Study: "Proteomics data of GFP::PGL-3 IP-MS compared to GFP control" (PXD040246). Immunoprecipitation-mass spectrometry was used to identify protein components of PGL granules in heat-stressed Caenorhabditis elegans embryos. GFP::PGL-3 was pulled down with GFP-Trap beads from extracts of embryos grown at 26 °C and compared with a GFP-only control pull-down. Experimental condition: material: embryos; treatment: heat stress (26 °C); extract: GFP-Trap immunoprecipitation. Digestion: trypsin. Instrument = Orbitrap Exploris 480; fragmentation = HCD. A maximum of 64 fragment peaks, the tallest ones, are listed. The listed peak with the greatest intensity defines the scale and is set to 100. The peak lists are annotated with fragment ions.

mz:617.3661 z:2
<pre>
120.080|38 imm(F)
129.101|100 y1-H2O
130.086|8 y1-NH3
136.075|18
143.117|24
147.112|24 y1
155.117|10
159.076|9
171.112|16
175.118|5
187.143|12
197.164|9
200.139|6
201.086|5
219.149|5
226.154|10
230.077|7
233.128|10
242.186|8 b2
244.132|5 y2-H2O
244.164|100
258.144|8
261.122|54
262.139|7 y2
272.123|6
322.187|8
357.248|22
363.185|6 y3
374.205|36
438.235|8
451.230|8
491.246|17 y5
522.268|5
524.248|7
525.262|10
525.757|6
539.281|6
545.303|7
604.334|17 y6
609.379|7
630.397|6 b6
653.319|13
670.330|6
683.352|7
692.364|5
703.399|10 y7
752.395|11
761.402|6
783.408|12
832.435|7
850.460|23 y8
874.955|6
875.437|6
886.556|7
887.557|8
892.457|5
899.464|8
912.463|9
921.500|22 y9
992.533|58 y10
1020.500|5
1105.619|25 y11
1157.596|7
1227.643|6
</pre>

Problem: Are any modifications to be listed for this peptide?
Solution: No modification to report.

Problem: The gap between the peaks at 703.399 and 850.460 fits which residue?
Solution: The gap equals 147.061 and corresponds to phenylalanine (F), which has a residue mass of 147.068.

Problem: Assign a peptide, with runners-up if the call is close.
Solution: KLAAFVLGATDK (prob. 99%)

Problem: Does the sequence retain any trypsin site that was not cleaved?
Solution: Uncut after K1; total 1.

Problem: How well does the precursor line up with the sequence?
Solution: With a calculated m/z of 617.3637, the error comes to +3.9 ppm.